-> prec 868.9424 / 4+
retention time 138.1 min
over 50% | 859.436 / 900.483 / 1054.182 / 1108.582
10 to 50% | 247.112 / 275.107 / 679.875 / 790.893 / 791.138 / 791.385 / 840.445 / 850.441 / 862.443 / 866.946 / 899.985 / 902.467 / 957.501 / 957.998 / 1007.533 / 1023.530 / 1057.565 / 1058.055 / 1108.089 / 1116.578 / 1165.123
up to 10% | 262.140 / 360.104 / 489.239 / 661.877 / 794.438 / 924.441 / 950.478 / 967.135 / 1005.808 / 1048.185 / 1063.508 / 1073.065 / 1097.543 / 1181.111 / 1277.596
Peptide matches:
- ALKPPC[Carbamidomethyl]DLSMQSVEIAGTTDGIRRSAVLEDDK: 90%
Molecular formula: C145H246N42O52S2
Calculated mass: 3471.7338 Da
Precursor error: +1.9 ppm
Explained intensity: 28%
Annotated peaks:
1054.182  y29^3
1023.530  y19^2
791.138  y29^4 isotope
790.893  y29^4
1116.578  y21^2
902.467  y17^2
791.385  y29^4 2nd isotope
679.875  y12^2
866.946  y16^2
1073.065  y20^2
262.140  y2
360.104  internal EDD

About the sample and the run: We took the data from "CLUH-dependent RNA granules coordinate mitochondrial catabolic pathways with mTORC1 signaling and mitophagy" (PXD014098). Species of origin: Mus musculus. Sample conditions: material: primary hepatocytes; genotype: liver-specific Cluh knockout. Protease for the digest: trypsin. The measurements used Q Exactive as the mass spectrometer and HCD for fragmentation.